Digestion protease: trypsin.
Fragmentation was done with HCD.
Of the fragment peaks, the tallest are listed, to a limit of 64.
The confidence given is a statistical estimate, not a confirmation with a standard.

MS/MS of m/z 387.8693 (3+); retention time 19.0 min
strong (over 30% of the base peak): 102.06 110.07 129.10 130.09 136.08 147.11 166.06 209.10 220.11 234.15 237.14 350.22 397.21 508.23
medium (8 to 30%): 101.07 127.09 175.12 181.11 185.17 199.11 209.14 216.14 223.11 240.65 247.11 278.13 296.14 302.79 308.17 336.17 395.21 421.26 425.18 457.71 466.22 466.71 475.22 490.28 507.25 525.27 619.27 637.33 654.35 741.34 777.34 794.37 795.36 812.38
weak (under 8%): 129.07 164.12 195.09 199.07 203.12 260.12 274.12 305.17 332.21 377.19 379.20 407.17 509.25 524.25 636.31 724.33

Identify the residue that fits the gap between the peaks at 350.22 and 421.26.
A residue mass of 71.04, that of alanine (A), matches the observed gap of 71.04.

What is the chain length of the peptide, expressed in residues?
Residues: 10.

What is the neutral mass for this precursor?
Using (m/z − 1.00728) × 3, the mass is 1160.586 Da.

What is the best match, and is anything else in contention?
1. LVHASEQYSK (prob. 0.99)

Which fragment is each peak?
H immonium at 110.07, y2 at 234.15, y1-H2O at 129.10, int(VH) at 237.14, y1 at 147.11, Y immonium at 136.08, y3 at 397.21, y1-NH3 at 130.09, b3 at 350.22, int(HA) at 209.10, E immonium at 102.06, y7 at 812.38, y8^2 at 475.22, y2-H2O at 216.14, b4 at 421.26, int(VHA) at 308.17, Q immonium at 101.07, int(VH-CO) at 209.14, y8-NH3^2 at 466.71, a2 at 185.17, y7-NH3 at 795.36, y4 at 525.27, b5-H2O at 490.28, int(HAS-H2O) at 278.13, b6 at 637.33, y6 at 741.34, int(VHAS) at 395.21, int(HAS) at 296.14, int(HASE) at 425.18, y7-H2O at 794.37, y8-H2O^2 at 466.22, int(HA-CO) at 181.11, y3^2 at 199.11, b3-H2O at 332.21, y6-NH3 at 724.33, y3-H2O at 379.20

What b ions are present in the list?
b3, b4 and b6.

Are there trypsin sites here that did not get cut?
None were missed.